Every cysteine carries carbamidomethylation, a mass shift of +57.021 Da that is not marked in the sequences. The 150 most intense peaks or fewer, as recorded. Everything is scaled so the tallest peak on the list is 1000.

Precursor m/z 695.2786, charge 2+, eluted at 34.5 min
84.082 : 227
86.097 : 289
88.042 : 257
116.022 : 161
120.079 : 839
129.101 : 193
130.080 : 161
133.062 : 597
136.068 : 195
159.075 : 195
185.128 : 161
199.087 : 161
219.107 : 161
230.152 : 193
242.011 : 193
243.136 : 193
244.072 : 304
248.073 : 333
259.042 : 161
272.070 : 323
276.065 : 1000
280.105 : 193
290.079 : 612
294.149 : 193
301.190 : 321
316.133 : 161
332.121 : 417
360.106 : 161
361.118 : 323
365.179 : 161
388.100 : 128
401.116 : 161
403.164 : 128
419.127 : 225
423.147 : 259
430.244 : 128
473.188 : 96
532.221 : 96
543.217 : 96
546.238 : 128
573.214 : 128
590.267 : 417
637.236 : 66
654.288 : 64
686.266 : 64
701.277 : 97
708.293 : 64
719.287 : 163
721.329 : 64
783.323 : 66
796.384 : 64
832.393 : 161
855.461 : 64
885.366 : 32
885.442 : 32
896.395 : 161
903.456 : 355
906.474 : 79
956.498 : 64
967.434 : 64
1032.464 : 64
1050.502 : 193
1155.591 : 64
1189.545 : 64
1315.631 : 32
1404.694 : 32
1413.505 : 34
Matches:
1. DCFALECEAM[+15.9949]K | very strong, 99%
Monoisotopic mass: 1388.5411 Da | Error: +1.1 ppm | Explained intensity: 50% | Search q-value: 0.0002
Peak assignments: b2 = 276.065; Imm-F = 120.079; y5-CH4SO = 590.267; a2 = 248.073; int CEA = 361.118; y3-CH4SO = 301.190; Imm-L/I = 86.097; b3 = 423.147; a1 = 88.042; Imm-K-NH3 = 84.082; int ECE = 419.127; y9-CH4SO = 1050.502; y1-H2O = 129.101; y2-CH4SO = 230.152; y2 = 294.149; y3 = 365.179; int ECE-H2O = 401.116; y7-CH4SO = 832.393; y7 = 896.395; int LEC = 403.164; int LECE = 532.221; y5-NH3 = 637.236; y6 = 783.323; y5 = 654.288; p-H2O(2+) = 686.266; y8 = 967.434

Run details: The protease used was trypsin.